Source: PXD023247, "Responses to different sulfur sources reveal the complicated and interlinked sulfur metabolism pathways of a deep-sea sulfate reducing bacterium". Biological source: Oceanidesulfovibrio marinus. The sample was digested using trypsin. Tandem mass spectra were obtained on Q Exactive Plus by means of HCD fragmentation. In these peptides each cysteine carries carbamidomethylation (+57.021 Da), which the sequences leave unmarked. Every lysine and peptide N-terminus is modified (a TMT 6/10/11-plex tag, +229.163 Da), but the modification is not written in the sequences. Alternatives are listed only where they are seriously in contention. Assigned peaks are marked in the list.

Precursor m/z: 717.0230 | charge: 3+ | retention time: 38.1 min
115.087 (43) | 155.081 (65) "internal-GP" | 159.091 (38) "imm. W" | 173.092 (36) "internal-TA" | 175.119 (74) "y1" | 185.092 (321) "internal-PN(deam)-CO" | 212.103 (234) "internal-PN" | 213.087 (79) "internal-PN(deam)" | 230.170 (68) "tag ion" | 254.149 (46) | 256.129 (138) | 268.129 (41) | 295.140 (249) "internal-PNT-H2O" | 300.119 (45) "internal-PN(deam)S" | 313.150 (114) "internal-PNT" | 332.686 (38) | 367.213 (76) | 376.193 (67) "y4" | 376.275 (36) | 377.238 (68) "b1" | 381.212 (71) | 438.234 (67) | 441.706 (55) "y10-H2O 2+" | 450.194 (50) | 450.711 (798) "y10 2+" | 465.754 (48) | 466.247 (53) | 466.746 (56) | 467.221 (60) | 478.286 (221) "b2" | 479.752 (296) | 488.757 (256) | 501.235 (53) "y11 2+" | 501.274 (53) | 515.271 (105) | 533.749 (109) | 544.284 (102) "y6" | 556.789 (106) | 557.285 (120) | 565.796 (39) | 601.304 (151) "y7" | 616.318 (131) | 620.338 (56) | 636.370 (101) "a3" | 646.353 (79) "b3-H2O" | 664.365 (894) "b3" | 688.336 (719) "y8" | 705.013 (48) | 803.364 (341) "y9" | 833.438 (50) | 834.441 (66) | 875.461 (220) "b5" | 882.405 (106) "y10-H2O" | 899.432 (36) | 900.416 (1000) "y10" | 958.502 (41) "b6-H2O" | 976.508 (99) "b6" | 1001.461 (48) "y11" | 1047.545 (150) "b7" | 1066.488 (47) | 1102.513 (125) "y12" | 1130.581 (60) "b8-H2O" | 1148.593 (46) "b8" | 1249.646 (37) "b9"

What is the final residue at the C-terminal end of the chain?
Arginine (R)

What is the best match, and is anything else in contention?
FTWPNTATTPN(deam)SGPAGGSR [secure]

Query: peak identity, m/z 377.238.
Peak at m/z 377.238, assigned b1: the first residue (F), charge 1+.

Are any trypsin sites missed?
No, none.

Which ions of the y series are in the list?
y1, y4, y6, y7, y8, y9, y10, y11 and y12.

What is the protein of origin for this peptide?
2Fe-2S iron-sulfur cluster binding domain-containing protein (E8L03_11880, A0ABX6NH41), residues 681 to 699; number of other genes with the same peptide: 1.